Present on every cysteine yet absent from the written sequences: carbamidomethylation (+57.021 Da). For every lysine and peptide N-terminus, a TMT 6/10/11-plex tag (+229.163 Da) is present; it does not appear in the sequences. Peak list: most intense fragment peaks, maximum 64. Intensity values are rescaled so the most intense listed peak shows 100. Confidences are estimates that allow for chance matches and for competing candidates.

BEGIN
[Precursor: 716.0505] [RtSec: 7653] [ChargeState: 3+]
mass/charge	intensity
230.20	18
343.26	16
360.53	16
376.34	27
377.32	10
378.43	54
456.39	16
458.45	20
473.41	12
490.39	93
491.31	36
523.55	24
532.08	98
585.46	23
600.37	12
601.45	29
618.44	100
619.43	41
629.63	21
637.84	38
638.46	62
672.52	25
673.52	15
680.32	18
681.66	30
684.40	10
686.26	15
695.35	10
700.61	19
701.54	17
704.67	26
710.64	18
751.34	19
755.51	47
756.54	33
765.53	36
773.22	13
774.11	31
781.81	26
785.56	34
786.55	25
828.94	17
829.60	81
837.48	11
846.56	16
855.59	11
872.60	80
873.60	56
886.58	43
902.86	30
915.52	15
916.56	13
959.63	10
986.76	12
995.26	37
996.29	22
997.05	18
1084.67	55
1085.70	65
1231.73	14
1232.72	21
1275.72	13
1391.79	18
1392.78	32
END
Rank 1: LIESLSPDFCHQNK 99%
Theoretical neutral mass: 2145.1294 Da | Precursor mass error: +0.1 ppm | Explained intensity: 57% | Source protein: WD repeat and coiled-coil-containing protein (WDCP, Q9H6R7)
Annotation: {"376.34": "y1+", "490.39": "y2+", "618.44": "y3+", "755.51": "y4+", "378.43": "y4++", "915.52": "y5+", "458.45": "y5++", "532.08": "y6++", "637.84": "y8++", "681.66": "y9++", "781.81": "y11++", "902.86": "y13++", "343.26": "b1+", "456.39": "b2+", "585.46": "b3+", "672.52": "b4+", "785.56": "b5+", "872.60": "b6+", "1084.67": "b8+", "1231.73": "b9+", "1391.79": "b10+", "828.94": "b12++", "473.41": "y2-NH3+", "600.37": "y3-H2O+", "601.45": "y3-NH3+", "377.32": "y1+ isotope", "491.31": "y2+ isotope", "619.43": "y3+ isotope", "673.52": "b4+ isotope", "873.60": "b6+ isotope"}

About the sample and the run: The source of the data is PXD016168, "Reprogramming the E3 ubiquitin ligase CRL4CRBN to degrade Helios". Derived from Homo sapiens. Sample conditions: run type: fraction series; strain: Jurkat; material: cells; health: T-cell acute lymphoblastic leukemia cell line; time: 4 hours; tmt channels: vehicle (DMSO) x3, ALV1 1 µM, ALV2 1 µM; fraction: 19. Proteolytic enzyme: trypsin. Setup: Orbitrap Fusion Lumos, CID. Expect fragment mass errors of up to 0.5 m/z.